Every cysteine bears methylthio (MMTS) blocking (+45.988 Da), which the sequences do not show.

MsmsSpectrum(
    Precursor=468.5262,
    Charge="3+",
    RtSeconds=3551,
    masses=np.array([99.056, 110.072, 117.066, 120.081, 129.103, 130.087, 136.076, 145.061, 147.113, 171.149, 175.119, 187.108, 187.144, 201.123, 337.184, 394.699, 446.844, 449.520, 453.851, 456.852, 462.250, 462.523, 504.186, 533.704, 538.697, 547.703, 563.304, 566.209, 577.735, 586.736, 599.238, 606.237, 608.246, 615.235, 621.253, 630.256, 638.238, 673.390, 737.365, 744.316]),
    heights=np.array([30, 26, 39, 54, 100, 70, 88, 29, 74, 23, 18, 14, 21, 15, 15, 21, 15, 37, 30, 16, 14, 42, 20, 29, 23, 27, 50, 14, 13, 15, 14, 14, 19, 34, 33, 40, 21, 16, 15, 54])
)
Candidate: GSSYGVTSTESYK plus a calcium ion in place of two protons (+37.947 Da), site not determined
Assignment confidence: 30%
Assigned peaks: y1-H2O+ 129.10; Y immonium 136.08; y1+ 147.11; y1-NH3+ 130.09; precursor-H2O+++ 462.52; y11++ 630.26; a2+ 117.07; y12+++ 449.52; y11-H2O++ 621.25; b2+ 145.06; y10++ 586.74; y10-H2O++ 577.74

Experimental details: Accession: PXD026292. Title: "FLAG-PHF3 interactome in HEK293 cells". The sample derives from Homo sapiens. Experimental condition: strain: HEK293T; material: cells (anti-FLAG immunoprecipitate); treatment: empty vector control; time: 48 h after transfection; extract: glycine eluate, trypsin digest. The sample was digested using trypsin. Mass spectrometer: Q Exactive. Fragmentation method: HCD.